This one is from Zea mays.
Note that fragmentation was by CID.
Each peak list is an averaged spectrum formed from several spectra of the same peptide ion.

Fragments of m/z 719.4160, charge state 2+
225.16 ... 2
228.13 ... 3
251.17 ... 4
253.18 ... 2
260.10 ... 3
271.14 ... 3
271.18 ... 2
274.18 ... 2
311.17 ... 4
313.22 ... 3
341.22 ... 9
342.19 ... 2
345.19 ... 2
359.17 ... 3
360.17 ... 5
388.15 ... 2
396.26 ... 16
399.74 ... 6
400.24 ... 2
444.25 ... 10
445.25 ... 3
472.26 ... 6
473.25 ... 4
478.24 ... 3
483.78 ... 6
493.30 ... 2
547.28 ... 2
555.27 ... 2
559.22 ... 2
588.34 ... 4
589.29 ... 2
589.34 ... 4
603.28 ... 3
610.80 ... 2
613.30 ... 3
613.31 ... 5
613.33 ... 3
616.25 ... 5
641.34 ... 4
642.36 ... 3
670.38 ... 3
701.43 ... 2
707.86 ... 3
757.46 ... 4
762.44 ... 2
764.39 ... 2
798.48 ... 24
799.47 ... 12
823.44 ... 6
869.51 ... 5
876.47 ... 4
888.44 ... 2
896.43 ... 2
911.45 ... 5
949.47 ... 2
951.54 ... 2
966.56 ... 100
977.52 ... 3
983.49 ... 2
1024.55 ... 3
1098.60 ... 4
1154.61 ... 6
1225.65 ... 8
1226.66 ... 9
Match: VLAGMPAPLGATALR
ID confidence: 0.99
Also possible: none close
Mods: none; Monoisotopic mass: 1436.8174 Da; Matched intensity: 60%; Protein's organism: Zea mays; Residues whose order the peaks leave open: V1-L2, G10-R15
Labelled peaks: y6 = 588.34; y7 +L = 701.43; y8 +P = 798.48; y8²⁺ = 399.74; y9 +A = 869.51; y10 +P = 966.56; y10²⁺ = 483.78; y12 +GM = 1154.61; y13 +A = 1225.65; y13²⁺ = 613.33; b4 = 341.22; b5 +M = 472.26; y2-NH3 = 271.18; a4 = 313.22; a5 = 444.25; int AGM = 260.10; y8²⁺ 13C = 400.24; a5 13C = 445.25; y8 13C = 799.47; y13 13C = 1226.66